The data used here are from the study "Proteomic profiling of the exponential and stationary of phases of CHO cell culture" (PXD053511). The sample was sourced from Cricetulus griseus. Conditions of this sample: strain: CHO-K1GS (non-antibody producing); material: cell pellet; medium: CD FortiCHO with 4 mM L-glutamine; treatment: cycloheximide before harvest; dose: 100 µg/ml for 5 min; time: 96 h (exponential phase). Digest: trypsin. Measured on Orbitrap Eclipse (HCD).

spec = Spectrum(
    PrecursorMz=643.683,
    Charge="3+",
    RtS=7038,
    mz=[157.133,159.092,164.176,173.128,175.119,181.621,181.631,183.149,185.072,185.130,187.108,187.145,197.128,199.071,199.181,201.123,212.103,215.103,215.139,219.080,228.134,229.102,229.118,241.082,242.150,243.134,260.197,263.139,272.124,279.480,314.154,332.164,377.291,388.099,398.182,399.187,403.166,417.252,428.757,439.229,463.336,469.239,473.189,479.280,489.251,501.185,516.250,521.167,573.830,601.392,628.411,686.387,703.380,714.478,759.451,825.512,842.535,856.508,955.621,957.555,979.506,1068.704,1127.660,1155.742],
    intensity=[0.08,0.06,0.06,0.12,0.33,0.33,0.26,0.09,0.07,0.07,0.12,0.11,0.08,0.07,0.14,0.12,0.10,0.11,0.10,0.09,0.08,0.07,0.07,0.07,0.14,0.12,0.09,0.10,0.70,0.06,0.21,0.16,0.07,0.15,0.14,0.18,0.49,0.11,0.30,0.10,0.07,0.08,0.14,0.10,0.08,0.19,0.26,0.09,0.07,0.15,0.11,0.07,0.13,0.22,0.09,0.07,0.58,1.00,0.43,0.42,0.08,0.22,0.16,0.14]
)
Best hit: (fo)-SVGMIAGGTGITPMLQVIR [70%] or S(fo)VGMIAGGTGITPMLQVIR [20%]
Neutral mass: 1928.027 Da
Ion assignments (best match):
* 856.508 = y7
* 272.124 = b3
* 403.166 = b4
* 957.555 = y8
* 175.119 = y1
* 428.757 = y7^2
* 516.250 = b5
* 1127.660 = y10
* 242.150 = internal IAG
* 187.108 = a2
* 215.103 = b2
* 628.411 = y5
* 479.280 = y8^2
* 759.451 = y6